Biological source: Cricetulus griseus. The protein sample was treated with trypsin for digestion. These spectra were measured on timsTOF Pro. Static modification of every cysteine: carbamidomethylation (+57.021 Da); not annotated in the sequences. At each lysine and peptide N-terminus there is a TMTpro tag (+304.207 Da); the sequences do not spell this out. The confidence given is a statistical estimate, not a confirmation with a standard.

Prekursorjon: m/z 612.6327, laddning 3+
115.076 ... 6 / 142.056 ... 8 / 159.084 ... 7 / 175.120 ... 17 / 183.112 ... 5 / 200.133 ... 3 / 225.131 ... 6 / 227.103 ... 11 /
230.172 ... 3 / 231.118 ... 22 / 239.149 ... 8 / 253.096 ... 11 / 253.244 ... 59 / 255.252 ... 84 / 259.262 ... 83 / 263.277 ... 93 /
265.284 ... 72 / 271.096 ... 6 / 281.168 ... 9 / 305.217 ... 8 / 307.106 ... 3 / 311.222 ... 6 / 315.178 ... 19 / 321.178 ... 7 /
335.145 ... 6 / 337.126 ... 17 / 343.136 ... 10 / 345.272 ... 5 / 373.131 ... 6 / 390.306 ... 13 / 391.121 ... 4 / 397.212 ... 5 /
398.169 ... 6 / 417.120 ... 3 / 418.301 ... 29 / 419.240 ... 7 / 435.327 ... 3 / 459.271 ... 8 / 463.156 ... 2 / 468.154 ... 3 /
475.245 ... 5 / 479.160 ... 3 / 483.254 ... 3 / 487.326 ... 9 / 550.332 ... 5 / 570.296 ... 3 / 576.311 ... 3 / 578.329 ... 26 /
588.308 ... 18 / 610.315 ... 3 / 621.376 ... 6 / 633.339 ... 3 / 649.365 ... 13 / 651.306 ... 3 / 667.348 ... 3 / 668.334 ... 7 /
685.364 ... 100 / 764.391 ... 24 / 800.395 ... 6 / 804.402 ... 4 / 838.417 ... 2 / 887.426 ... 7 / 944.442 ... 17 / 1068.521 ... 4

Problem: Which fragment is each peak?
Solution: y6 (685.364), b1 (418.301), b2 (578.329), b4 (764.391), y5 (588.308), y1 (175.120), y9 (944.442), a1 (390.306), b3 (649.365), tag ion (305.217), y4 (459.271), y6-NH3 (668.334), y8 (887.426), internal-PEGN (398.169), a3 (621.376), y7 (800.395), a2 (550.332), y5-H2O (570.296), y6-H2O (667.348)

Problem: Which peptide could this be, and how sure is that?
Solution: ICADQGSDPEGNLR, very high